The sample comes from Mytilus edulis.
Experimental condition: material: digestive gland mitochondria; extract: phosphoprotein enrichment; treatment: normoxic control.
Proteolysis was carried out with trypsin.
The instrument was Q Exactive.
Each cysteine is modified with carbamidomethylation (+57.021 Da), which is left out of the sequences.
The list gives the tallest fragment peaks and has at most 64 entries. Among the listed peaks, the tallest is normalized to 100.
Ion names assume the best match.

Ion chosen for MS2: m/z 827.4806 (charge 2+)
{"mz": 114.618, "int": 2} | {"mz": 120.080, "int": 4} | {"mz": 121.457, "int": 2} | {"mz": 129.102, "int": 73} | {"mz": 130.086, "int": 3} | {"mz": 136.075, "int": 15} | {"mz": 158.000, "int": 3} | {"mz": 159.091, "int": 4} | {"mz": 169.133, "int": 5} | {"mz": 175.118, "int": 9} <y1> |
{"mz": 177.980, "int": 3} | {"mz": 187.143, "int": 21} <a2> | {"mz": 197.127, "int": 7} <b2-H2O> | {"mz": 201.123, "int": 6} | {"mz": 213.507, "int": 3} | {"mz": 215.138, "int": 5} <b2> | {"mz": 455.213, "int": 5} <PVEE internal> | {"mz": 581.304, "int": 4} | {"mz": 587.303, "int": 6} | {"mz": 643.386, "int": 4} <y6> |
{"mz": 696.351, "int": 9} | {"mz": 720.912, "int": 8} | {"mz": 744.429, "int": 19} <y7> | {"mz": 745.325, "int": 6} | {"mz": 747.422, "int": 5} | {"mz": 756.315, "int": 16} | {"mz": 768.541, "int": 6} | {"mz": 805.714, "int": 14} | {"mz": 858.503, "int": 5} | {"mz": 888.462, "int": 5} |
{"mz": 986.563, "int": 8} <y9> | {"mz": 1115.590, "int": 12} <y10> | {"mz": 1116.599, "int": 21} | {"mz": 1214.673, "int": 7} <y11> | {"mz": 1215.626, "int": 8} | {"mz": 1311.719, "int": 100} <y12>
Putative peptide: TLKPVEEITGNIAIR
Certainty: 99%
Other possibilities: none found
Modified residues: none
Theoretical neutral mass: 1652.9461 Da
Error: +0.3 ppm
Species: Mytilus edulis
Precursor neutral mass: 1652.947 Da